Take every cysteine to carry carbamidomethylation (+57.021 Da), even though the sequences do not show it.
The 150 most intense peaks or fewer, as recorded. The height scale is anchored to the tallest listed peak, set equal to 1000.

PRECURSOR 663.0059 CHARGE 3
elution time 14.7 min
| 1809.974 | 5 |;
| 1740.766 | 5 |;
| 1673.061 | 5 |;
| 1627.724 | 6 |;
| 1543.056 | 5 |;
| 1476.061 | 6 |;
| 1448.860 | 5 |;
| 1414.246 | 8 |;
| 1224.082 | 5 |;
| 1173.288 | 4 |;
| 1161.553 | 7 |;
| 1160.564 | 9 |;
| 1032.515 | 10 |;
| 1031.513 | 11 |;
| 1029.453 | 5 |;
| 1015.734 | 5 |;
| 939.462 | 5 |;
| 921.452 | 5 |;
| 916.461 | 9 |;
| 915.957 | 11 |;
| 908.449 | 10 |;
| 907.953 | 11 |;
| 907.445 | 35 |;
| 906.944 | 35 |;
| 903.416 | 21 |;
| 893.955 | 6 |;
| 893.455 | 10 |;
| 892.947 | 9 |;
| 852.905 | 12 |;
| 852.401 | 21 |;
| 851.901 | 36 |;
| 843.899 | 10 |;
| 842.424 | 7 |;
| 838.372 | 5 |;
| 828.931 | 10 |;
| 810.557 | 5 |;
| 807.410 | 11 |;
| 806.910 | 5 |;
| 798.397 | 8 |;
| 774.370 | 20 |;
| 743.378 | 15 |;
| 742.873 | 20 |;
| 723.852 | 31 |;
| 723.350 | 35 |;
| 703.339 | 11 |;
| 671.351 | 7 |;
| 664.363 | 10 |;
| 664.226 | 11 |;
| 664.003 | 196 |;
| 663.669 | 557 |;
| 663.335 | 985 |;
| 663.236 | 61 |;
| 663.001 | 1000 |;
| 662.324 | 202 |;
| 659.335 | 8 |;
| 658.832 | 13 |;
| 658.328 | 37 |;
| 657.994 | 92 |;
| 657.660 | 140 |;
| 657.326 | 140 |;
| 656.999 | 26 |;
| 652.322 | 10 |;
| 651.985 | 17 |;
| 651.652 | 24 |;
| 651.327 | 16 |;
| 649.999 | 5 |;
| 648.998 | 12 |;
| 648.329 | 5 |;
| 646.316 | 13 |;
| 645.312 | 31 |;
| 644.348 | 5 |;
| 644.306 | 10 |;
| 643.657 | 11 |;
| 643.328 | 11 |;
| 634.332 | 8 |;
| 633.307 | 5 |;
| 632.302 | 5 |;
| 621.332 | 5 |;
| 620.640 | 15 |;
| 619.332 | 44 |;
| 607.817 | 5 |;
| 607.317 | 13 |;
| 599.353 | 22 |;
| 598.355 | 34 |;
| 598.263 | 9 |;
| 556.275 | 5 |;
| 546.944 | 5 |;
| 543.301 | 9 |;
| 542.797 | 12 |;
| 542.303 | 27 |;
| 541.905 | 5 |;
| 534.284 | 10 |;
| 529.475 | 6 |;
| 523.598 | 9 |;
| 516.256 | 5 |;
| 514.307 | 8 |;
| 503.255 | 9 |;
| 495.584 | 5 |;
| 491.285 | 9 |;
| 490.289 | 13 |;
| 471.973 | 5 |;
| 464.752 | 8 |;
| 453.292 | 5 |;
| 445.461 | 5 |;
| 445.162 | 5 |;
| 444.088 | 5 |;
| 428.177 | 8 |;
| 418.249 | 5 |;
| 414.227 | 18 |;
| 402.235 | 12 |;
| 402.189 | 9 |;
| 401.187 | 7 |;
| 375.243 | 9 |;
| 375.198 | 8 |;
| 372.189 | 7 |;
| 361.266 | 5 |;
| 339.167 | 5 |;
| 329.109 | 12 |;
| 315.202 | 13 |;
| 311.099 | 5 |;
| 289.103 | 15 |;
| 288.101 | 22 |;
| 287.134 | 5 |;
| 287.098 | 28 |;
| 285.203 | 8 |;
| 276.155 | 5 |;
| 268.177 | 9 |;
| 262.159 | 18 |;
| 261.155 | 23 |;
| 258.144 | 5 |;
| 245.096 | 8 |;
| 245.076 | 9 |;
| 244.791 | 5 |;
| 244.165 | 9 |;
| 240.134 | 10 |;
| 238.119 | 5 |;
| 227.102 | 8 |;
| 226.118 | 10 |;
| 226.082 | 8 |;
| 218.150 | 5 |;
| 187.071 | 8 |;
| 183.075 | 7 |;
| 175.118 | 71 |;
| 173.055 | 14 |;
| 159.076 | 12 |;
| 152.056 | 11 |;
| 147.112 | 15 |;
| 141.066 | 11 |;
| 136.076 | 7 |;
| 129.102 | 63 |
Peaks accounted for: {"663.001": "precursor(3+)", "663.335": "precursor(3+) M+1", "663.669": "precursor(3+) M+2", "664.003": "precursor(3+) M+3", "657.660": "precursor-17(3+) M+1", "657.326": "precursor-17(3+)", "657.994": "precursor-17(3+) M+2", "175.118": "y1", "658.328": "precursor-17(3+) M+3", "851.901": "y14(2+)", "723.350": "y12(2+)", "907.445": "b15(2+) M+1", "906.944": "b15(2+)", "723.852": "y12(2+) M+1", "542.303": "b4", "656.999": "precursor-18(3+)", "903.416": "y8", "852.401": "y14(2+) M+1", "774.370": "y7", "742.873": "b12(2+)", "414.227": "b6(2+)", "743.378": "b12(2+) M+1", "607.317": "b9(2+)", "542.797": "b8(2+)", "852.905": "y14(2+) M+2", "907.953": "b15(2+) M+2", "1031.513": "y9", "703.339": "y6", "534.284": "b8-17(2+)", "240.134": "internal-EK-18", "1032.515": "y9 M+1", "908.449": "b15(2+) M+3", "503.255": "y4", "268.177": "b2-17", "543.301": "b8(2+) M+1", "1160.564": "y10", "798.397": "b13-17(2+)", "285.203": "b2", "375.198": "y3", "514.307": "a4", "842.424": "b14(2+)", "671.351": "b5", "287.134": "y2-17", "258.144": "internal-EK", "806.910": "b13(2+)", "632.302": "y5", "516.256": "y9(2+)", "939.462": "b7-17", "607.817": "b9(2+) M+1"}
Best hit: KRQEEREKEAAEQAER
Match probability: 99%
Mods: none; Calculated mass: 1985.9879 Da; Precursor error: +4.0 ppm; Intensity explained: 75%; Source protein: SWI/SNF-related matrix-associated actin-dependent regulator of chromatin subfamily E member 1 (SMARCE1, Q969G3); Order not shown by the fragments: K1-R2, Q3-E4

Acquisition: Organism of origin: Homo sapiens. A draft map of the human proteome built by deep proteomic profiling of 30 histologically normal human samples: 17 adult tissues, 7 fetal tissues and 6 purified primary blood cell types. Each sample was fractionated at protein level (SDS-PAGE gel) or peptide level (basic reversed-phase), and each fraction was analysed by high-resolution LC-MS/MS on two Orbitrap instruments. The sample: clinical group: histologically normal; time: fetal; material: heart; extract: basic reversed-phase peptide fractionation; method: basic reversed-phase fractionation, LTQ Orbitrap Elite; fraction: 23. Proteins were proteolysed with trypsin. Fragmentation = HCD.